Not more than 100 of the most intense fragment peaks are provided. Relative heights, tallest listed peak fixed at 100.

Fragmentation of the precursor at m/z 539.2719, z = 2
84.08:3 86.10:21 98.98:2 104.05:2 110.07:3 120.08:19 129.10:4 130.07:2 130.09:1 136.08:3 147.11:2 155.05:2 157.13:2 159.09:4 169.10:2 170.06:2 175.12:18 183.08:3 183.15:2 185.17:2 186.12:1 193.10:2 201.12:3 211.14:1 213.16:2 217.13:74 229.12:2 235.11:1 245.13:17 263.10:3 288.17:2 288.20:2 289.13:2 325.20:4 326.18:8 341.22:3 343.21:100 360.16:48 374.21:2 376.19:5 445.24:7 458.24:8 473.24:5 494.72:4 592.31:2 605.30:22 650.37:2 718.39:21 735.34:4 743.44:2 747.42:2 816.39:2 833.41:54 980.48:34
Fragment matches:
| m/z | ion |
|---|---|
| 86.10 | imm(L/I) |
| 120.08 | imm(F) |
| 169.10 | int PA |
| 175.12 | y1+ |
| 201.12 | int DL-CO |
| 217.13 | a2+ |
| 229.12 | int DL |
| 235.11 | int FD-CO |
| 245.13 | b2+ |
| 263.10 | int FD |
| 325.20 | y3-H2O+ |
| 326.18 | y3-NH3+ |
| 343.21 | y3+ |
| 360.16 | b3+ |
| 376.19 | int FDL |
| 445.24 | a4+ |
| 458.24 | y4+ |
| 473.24 | b4+ |
| 605.30 | y5+ |
| 718.39 | y6+ |
| 735.34 | b6+ |
| 816.39 | y7-NH3+ |
| 833.41 | y7+ |
| 980.48 | y8+ |
Top candidate: PFDLFDPAR, probability 0.99
Calculated mass: 1076.5291 Da
Mass error: +0.1 ppm
Bonds covered: 7 of 8
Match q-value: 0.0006
From protein: Chaperone protein HtpG (htpG, A0ABX6EJZ7)
Location: 336-344
Measured neutral mass: 1076.529 Da
Order not shown by the fragments: P7-A8

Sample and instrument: Organism(s): Methylocystis hydrogenophila. The proteins had been digested by trypsin. Acquired on Q Exactive.